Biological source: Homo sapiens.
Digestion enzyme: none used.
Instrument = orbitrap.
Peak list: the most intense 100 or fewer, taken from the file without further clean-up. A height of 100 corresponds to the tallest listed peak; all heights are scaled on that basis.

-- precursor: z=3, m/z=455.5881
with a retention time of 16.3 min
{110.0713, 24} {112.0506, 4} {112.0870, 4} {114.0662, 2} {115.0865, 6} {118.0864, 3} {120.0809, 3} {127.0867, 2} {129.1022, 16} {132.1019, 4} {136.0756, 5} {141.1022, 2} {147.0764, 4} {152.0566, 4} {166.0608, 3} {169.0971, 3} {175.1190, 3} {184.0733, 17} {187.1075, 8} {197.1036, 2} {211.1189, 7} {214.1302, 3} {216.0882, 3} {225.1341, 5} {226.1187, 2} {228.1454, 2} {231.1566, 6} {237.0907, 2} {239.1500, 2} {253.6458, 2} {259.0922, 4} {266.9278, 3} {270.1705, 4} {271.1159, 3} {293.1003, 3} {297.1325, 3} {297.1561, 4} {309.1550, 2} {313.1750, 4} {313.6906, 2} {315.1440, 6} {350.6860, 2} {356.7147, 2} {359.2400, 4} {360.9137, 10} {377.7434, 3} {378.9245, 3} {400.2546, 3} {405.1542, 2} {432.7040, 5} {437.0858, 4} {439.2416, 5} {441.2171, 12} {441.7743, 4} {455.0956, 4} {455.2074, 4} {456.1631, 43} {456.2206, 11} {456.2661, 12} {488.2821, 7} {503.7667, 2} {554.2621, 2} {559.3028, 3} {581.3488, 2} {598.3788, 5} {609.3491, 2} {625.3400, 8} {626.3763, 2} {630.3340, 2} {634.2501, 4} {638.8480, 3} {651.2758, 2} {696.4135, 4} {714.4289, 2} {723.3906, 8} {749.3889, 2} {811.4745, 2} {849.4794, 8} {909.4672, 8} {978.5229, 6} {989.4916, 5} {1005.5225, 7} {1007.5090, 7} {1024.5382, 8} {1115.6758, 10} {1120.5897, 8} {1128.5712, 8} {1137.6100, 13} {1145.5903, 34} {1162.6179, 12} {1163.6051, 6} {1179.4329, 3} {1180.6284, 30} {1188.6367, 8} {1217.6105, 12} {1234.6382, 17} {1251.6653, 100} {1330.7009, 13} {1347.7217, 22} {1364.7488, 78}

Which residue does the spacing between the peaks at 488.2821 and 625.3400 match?
That is a gap of 137.0579, so it matches histidine (H) (residue mass 137.0589).

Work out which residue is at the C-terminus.
Residue: leucine or isoleucine (L/I).

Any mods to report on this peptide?
None to report.

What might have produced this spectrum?
ARIRENHERAL
Match confidence: confident, 99%

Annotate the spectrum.
Imm-H = 110.0713 | Imm-R-17 = 112.0870 | y1 = 132.1019 | b2-17 = 211.1189 | b2 = 228.1454 | y5(2+) = 313.1750 | b5(2+) = 313.6906 | y3 = 359.2400 | b7(2+) = 439.2416 | y4 = 488.2821 | b8(2+) = 503.7667 | a5 = 598.3788 | b5-17 = 609.3491 | y5 = 625.3400 | b5 = 626.3763 | y10-17(2+) = 638.8480 | b6-17 = 723.3906 | b8-17 = 989.4916 | y8-17 = 1007.5090 | y8 = 1024.5382 | y9-17 = 1120.5897 | y9 = 1137.6100 | b9-17 = 1145.5903 | b9 = 1162.6179 | prec = 1364.7488

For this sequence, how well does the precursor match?
From the calculated m/z, 455.5884, an error of -0.6 ppm follows.

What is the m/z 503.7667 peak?
The ion observed at m/z 503.7667 is b8(2+). It represents the first 8 residues (ARIRENHE), charge 2+.

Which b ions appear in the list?
b2, b5, b7, b8 and b9.